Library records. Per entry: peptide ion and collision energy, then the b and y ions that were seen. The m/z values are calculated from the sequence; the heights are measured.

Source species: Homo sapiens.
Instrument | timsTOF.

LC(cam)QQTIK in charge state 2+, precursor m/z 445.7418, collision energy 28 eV
260.1969	15	y2
274.1220	10	b2
402.1806	40	b3
489.3031	14	y4
530.2391	13	b4
617.3617	23	y5
631.2868	100	b5
744.3709	18	b6
777.3923	10	y6

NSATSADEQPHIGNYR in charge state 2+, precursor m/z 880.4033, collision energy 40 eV
374.1670	70	b4
452.2252	65	y3
509.2467	57	y4
532.2361	53	b6
622.3307	95	y5
759.3896	85	y6
856.4424	72	y7
904.3643	75	b9
984.5010	48	y8
1113.5436	36	y9
1228.5706	100	y10
1251.5601	48	b12
1299.6077	35	y11
1308.5815	33	b13
1487.6874	43	y13

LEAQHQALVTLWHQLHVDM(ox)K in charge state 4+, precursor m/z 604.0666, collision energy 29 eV
294.1482	68	y2
389.6957	75	b7²⁺
409.1751	27	y3
495.7720	47	b9²⁺
508.2436	34	y4
512.2557	59	y8²⁺
546.2958	92	b10²⁺
605.2953	47	y9²⁺
661.8373	100	y10²⁺
707.3471	37	b6
712.3612	42	y11²⁺
758.3865	36	y6
761.8954	65	y12²⁺
778.3842	41	b7
818.4374	93	y13²⁺
853.9560	73	y14²⁺
886.4451	29	y7
986.5147	22	y16²⁺
990.5367	60	b9
1023.5040	38	y8
1204.6685	39	b11

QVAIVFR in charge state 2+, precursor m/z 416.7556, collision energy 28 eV
299.1714	9	b3
322.1874	53	y2
421.2558	32	y3
511.3239	9	b5
534.3398	64	y4
605.3770	100	y5
704.4454	8	y6